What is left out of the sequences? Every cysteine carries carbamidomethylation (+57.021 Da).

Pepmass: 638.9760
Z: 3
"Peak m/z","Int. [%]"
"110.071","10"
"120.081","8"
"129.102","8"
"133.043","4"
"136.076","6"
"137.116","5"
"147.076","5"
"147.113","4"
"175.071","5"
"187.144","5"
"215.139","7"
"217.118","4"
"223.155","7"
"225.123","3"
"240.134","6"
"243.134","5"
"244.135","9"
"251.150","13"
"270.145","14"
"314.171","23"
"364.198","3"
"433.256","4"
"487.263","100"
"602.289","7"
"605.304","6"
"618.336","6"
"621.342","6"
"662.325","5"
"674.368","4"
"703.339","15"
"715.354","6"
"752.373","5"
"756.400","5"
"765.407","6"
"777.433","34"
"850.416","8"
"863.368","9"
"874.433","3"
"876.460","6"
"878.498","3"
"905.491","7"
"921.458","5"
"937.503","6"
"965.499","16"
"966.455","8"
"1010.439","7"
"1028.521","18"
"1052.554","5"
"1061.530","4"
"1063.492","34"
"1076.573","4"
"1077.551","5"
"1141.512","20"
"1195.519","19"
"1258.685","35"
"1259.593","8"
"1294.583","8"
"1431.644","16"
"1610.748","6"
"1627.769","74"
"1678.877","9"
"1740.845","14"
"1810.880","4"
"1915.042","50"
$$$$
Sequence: SSLPVHVGQFCTDPGASR
Confidence: secure, 99%
Next best: n/a
Elemental formula: C81H127N25O27S
Calculated monoisotopic mass: 1913.9054 Da
Precursor error: +0.4 ppm
Explained intensity: 51%
Bond coverage: 11 of 17
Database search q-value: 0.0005
Protein's organism: Homo sapiens
Measured neutral mass: 1913.906 Da
Assignments: 110.071 is immonium H, 120.081 is immonium F, 133.043 is immonium C(cam), 147.076 is a2, 175.071 is b2, 244.135 is y5^2, 270.145 is b3-H2O, 433.256 is int. PVHV, 487.263 is y5, 602.289 is y6, 618.336 is int. PVHVGQ, 621.342 is b6, 703.339 is y7, 777.433 is b8, 863.368 is y8, 905.491 is b9, 1010.439 is y9, 1052.554 is b10, 1195.519 is y11, 1294.583 is y12, 1431.644 is y13, 1610.748 is y15-NH3, 1627.769 is y15, 1740.845 is y16

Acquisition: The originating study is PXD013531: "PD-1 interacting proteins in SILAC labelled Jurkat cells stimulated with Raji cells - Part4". Source species: Homo sapiens. Sample conditions: strain: Jurkat T cells with heavy-labelled Raji B cells; material: PD-1-OST affinity-purified complexes from cell lysate; extract: Strep-Tactin affinity purification. Protein cleavage by trypsin. Acquired on Orbitrap Fusion Lumos. Multiply charged fragments may be listed at their singly charged m/z, since the data were charge-deconvoluted.